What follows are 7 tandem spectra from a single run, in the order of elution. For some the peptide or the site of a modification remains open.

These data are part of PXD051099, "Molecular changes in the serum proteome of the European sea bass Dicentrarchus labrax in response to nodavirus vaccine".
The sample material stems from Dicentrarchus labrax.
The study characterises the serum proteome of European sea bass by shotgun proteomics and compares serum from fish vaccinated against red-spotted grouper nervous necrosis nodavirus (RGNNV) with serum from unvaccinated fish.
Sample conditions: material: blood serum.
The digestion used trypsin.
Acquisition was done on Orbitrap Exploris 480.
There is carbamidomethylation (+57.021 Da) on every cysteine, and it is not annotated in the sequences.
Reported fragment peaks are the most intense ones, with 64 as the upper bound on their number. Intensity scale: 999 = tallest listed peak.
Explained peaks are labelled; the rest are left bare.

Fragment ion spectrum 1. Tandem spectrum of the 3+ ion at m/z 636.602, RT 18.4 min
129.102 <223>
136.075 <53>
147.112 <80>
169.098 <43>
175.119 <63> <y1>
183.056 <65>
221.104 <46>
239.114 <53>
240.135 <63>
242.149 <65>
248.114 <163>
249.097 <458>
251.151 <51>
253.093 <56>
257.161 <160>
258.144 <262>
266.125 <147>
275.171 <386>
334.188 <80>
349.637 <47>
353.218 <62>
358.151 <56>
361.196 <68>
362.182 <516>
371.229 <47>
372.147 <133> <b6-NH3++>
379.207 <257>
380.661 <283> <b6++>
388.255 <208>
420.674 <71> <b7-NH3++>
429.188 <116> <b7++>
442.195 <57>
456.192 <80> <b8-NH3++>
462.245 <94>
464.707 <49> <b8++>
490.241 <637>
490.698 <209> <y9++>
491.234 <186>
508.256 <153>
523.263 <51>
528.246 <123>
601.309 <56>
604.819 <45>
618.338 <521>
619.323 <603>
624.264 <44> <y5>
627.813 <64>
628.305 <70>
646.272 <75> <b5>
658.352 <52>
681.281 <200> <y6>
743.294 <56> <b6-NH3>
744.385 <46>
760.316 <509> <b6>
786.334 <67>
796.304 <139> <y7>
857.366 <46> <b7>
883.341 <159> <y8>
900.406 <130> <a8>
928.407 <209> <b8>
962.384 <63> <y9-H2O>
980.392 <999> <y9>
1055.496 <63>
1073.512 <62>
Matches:
1. SRQCNNPAPSN(+0.98)GGMTCR (0.99)
Explained intensity: 35%
Precursor neutral mass: 1906.784 Da

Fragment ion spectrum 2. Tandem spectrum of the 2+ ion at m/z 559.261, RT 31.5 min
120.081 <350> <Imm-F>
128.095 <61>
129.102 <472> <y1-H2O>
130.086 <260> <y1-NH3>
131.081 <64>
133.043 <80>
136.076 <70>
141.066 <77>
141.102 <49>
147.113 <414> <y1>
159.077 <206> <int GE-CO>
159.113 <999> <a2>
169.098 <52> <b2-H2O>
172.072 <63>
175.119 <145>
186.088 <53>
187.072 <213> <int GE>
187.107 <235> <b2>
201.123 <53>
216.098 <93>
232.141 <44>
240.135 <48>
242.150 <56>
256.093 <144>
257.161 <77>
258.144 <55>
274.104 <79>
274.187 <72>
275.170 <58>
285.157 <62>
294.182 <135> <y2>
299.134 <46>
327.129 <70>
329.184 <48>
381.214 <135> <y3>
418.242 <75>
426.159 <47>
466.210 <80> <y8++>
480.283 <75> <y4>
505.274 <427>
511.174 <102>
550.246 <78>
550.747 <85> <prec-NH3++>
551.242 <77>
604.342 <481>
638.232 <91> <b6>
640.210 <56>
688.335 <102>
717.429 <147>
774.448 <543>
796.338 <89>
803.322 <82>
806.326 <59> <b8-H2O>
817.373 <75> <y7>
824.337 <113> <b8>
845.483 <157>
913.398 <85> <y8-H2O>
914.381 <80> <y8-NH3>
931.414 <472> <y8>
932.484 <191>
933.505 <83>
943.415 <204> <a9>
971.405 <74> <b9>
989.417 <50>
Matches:
1. SVNEGEVSFK plus a sodium ion in place of a proton (+21.982 Da), site not determined (0.90)
Precursor neutral mass: 1116.507 Da

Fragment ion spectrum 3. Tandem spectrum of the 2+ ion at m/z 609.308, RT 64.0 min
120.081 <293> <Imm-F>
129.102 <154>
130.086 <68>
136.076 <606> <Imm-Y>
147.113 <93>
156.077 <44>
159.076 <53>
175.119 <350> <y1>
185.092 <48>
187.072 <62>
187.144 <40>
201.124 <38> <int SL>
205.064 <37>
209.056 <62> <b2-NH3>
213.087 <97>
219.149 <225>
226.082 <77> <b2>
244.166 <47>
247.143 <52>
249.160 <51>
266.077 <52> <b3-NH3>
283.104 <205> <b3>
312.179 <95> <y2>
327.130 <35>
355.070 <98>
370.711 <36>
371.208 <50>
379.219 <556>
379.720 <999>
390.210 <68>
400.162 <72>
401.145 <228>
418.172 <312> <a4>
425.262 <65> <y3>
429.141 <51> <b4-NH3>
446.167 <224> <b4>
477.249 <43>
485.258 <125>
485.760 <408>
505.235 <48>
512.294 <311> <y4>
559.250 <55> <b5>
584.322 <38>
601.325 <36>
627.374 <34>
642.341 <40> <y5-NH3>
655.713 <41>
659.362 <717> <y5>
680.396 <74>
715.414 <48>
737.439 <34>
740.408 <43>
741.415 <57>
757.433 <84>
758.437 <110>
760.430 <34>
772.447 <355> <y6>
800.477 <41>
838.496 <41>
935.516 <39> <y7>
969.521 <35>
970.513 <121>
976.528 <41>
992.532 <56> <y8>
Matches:
1. QD(-18.01)GYIFSLHR (0.90)
Explained intensity: 46%
Source protein: Cystatin fetuin-B-type domain-containing protein (A0A8P4G3X5)
Precursor neutral mass: 1216.601 Da

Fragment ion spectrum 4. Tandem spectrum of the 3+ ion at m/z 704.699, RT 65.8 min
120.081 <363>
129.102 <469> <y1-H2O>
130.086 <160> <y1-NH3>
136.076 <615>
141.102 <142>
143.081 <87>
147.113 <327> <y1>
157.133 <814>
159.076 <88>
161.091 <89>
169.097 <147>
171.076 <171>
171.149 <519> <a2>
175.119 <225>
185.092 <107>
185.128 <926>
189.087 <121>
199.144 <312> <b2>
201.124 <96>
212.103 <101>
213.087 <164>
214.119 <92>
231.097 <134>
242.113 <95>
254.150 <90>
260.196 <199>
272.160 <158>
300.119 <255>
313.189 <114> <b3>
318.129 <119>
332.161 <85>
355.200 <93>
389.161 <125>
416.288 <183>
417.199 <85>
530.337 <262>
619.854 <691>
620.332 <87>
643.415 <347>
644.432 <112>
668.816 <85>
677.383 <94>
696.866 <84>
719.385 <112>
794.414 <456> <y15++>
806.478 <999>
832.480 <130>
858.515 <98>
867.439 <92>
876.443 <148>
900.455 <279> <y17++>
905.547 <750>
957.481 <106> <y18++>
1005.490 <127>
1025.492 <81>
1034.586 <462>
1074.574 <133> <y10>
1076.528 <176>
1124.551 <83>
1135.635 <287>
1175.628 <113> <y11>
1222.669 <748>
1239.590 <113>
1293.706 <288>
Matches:
1. VVNPDPSDLTSQ(+0.98)GLDALNKK (0.75)
2. VVNPDPSDLTSQGLDALN(+0.98)KK (0.15)
The site of the modification is ambiguous.
Source protein: Catechol-O-methyltransferase domain containing 1 (comtd1, A0A8C4GUG2)
Precursor neutral mass: 2111.075 Da

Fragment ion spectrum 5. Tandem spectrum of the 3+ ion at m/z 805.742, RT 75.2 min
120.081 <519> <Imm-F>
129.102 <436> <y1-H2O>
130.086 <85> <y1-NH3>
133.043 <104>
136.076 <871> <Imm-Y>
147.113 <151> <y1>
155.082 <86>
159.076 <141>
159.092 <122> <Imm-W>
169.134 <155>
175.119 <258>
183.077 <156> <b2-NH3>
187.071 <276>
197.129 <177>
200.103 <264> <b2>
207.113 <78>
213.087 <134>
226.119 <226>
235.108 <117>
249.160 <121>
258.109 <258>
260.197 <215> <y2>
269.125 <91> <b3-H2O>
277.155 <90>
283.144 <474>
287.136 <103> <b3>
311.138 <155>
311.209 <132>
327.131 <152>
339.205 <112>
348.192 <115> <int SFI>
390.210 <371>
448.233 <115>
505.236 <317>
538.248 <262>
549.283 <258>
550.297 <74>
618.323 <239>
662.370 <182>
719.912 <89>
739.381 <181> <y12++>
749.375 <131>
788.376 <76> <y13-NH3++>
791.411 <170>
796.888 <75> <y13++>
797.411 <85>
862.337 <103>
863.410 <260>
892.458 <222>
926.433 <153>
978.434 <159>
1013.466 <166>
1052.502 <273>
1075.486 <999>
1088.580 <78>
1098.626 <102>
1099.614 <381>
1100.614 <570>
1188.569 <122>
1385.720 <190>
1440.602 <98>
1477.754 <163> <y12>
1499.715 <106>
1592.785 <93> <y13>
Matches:
1. AQSFIYIDPTNIEESKTW(+31.99)LK (0.35)
Precursor neutral mass: 2414.204 Da

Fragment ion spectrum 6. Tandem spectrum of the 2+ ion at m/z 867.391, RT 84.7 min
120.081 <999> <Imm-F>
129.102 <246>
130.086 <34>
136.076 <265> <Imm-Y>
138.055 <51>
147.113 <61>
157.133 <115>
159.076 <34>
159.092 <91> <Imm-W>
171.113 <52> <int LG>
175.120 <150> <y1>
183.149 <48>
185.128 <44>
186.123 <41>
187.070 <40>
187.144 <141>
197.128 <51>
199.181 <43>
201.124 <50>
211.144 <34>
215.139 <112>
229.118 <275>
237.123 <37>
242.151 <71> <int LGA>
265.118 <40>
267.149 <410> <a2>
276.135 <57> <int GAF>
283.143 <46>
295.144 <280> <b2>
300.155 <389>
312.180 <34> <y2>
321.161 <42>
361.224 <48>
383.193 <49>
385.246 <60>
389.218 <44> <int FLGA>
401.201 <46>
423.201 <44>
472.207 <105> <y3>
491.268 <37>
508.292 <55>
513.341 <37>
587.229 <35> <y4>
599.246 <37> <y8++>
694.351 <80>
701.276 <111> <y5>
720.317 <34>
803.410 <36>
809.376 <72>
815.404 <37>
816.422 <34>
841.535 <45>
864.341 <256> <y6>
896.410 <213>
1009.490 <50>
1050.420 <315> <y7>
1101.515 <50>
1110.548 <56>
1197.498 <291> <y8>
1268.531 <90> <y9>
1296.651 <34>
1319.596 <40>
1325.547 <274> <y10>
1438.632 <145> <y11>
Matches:
1. FFLGAFWYNDCHR isolated at M+1 (0.99)
Explained intensity: 57%
Source protein: Fibrinogen C-terminal domain-containing protein (LOC127374614, A0A8C4DSV2)
Precursor neutral mass: 1732.767 Da (M+1 peak)

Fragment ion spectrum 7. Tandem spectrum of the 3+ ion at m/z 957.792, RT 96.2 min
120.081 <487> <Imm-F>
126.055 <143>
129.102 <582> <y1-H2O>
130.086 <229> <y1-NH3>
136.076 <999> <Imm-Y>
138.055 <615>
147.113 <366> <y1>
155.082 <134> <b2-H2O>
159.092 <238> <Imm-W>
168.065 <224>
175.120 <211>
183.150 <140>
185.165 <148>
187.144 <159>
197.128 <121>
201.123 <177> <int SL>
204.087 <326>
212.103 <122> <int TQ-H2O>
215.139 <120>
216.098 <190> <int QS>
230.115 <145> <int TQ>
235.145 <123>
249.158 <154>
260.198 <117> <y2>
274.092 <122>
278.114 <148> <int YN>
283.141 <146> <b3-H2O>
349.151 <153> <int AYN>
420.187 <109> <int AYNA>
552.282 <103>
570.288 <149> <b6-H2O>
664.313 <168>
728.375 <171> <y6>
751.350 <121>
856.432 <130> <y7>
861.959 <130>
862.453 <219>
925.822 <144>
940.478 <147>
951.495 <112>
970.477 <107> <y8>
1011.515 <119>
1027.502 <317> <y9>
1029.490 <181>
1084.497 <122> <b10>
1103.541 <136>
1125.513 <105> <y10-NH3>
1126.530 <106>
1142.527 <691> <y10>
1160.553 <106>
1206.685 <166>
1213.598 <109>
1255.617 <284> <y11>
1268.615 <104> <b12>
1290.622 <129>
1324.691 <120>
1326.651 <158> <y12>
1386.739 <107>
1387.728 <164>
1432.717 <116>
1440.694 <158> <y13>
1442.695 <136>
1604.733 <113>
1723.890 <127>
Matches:
1. ATQSSLYEFGIAYNAIDGNQAN(-17.03)NWIK (0.35)
2. ATQSSLYEFGIAYNAIDGNQANN(-17.03)WIK (0.35)
The site of the modification is ambiguous.
Precursor neutral mass: 2870.354 Da